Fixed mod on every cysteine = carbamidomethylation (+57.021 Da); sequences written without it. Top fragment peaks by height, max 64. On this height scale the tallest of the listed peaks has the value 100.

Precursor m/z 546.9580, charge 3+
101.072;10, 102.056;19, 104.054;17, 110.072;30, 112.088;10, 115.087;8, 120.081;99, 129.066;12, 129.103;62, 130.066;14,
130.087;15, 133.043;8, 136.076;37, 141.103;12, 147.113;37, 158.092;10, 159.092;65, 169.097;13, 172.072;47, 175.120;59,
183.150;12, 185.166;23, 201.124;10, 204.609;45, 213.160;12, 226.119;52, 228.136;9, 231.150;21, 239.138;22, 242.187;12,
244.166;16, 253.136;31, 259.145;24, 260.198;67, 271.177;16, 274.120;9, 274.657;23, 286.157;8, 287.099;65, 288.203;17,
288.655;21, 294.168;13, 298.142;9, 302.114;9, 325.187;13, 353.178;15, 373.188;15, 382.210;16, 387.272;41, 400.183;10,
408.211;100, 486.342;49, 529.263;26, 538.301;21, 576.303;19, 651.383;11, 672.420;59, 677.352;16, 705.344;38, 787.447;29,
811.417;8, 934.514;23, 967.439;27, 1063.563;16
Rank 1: RHNPAEFDWVVIR (0.99)
Modified residues: none | Elemental formula: C75H111N23O19 | Precursor error: +5.8 ppm | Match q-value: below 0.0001 | Taxon: Neurospora crassa | Precursor neutral mass: 1637.852 Da
Peak labels:
mz,ion
175.12,y1 +R
288.20,y2 +I
387.27,y3 +V
486.34,y4 +V
672.42,y5 +W
787.45,y6 +D
934.51,y7 +F
1063.56,y8 +E
294.17,b2 +RH
408.21,b3 +N
204.61,b3++
253.14,b4++ +P
576.30,b5 +A
288.66,b5++
705.34,b6 +E
353.18,b6++
967.44,b8 +FD
158.09,y1-NH3
271.18,y2-NH3
677.35,a6
141.10,internal PA-CO
169.10,internal PA
185.17,internal VI-CO
213.16,internal VI
274.12,internal DW-CO
286.16,internal WV
298.14,internal PAE
302.11,internal DW
102.06,imm. E
110.07,imm. H
112.09,imm. R-NH3
120.08,imm. F
159.09,imm. W

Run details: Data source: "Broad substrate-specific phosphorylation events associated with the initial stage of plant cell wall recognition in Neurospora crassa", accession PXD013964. Sample source (organism): Neurospora crassa. The sample: strain: FGSC 2489; genotype: wild type; medium: Vogel's salts, pre-grown on 2% sucrose; treatment: D-xylose; dose: 2 mM; time: 2 minute. enzyme=trypsin. The instrument in this experiment was Q Exactive.